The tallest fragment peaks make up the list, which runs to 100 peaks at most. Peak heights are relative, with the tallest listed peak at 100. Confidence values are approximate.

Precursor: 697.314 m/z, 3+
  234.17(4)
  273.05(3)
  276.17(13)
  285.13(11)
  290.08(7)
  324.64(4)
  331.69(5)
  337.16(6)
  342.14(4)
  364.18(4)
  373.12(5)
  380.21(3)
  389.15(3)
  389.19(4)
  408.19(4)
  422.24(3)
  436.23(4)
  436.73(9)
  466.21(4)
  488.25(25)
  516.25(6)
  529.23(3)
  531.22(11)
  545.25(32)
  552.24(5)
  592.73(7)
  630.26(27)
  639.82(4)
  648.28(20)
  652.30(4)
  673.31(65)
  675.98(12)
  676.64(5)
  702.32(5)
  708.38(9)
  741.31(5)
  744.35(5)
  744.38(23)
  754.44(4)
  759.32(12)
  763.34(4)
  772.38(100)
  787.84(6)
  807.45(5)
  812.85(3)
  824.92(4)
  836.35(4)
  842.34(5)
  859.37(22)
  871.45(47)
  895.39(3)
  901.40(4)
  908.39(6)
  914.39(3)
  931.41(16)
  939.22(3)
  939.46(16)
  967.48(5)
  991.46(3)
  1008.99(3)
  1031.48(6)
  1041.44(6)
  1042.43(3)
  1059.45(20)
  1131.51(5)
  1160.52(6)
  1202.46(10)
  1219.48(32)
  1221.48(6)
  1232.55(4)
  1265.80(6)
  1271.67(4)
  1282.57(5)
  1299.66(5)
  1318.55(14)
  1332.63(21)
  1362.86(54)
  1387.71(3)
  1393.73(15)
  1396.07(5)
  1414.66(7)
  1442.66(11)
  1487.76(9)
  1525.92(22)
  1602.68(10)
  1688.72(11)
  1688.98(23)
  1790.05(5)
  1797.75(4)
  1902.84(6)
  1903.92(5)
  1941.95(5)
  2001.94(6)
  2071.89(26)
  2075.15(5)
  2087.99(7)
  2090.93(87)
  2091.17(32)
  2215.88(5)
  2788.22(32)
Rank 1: HFIM(+15.99)QVVC(+57.02)EAT(-18.01)QC(+57.02)PDTR
Posterior probability: 50%
Explained peaks:
y2: 276.17
y4: 488.25
y5: 648.28
y5^2+: 324.64
y7: 859.37
y9: 1059.45
y10: 1219.48
y11: 1318.55
b2: 285.13
b4: 545.25
b5: 673.31
b5^2+: 337.16
b6: 772.38
b7: 871.45
b7^2+: 436.23
b8: 1031.48
b8^2+: 516.25
b9: 1160.52
b12: 1442.66
b13: 1602.68
y5-H2O: 630.26
y7-NH3: 842.34
y9-H2O: 1041.44
y9-NH3: 1042.43
y10-NH3: 1202.46
b3-H2O: 380.21
b6-CH4SO: 708.38
b7-CH4SO: 807.45
b8-CH4SO: 967.48
b15-NH3: 1797.75
a6: 744.38
a12: 1414.66
parent-CH4SO^3+: 675.98
C(+57.02)E internal: 290.08
C(+57.02)PD internal: 373.12
VC(+57.02)E internal: 389.15
IM(+15.99)Q internal: 389.19
FIM(+15.99) internal: 408.19

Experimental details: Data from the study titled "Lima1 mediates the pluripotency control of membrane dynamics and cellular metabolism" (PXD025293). Source species: Mus musculus. Sample conditions: treatment: proximity-dependent biotinylation of Lima1 interactors; extract: anti-biotin antibody enrichment of biotinylated peptides. Proteins were cut into peptides with trypsin. The spectra were recorded on timsTOF Pro. These are deconvoluted peaks, so an ion of higher charge, the precursor included, can appear at its 1+ m/z.